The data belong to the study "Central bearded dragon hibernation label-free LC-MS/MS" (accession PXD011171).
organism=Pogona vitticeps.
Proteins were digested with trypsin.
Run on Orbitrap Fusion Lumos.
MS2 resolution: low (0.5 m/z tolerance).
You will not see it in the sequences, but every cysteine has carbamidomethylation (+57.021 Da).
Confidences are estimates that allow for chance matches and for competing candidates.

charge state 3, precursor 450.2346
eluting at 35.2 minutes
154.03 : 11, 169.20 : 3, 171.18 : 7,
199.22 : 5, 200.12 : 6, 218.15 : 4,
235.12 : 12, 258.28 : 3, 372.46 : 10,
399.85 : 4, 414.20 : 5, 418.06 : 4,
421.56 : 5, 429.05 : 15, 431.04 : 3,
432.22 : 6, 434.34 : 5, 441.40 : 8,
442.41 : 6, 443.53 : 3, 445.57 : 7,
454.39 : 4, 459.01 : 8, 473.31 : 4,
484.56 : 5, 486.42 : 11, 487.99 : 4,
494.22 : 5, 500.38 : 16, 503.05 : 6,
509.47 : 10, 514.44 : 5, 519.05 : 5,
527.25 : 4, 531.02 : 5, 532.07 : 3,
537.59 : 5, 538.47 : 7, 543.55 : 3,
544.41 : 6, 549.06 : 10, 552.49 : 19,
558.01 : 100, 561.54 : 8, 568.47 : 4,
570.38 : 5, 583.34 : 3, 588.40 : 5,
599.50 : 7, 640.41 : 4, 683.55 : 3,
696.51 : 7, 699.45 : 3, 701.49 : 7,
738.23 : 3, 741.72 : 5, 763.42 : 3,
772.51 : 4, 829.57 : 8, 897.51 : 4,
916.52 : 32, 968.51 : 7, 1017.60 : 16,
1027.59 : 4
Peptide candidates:
#1 SM[Oxidation]PTSGAIDRVAK 99%
Modifications: oxidation on M2
Elemental formula: C55H97N17O20S
Precursor mass error: +0.2 ppm
Backbone bonds with an ion: 9 of 12
Protein match: Phosphoglucomutase-1 isoform X2 (PGM1, A0A6J0URR4)
Location: 338-350
Organism: Pogona vitticeps
Observed mass: 1347.682 Da
Stretches of unproven order: S1-M2, R10-V11, A12-K13
Marked peaks:
558.01  y11++
916.52  y9+
1017.60  y10+
500.38  y10-H2O++
235.12  b2+
549.06  y11-H2O++
372.46  b8-H2O++ or y11+++
509.47  y10++
829.57  y8+
701.49  y6+
588.40  y5+
570.38  y5-H2O+
218.15  y2+
473.31  y4+
772.51  y7+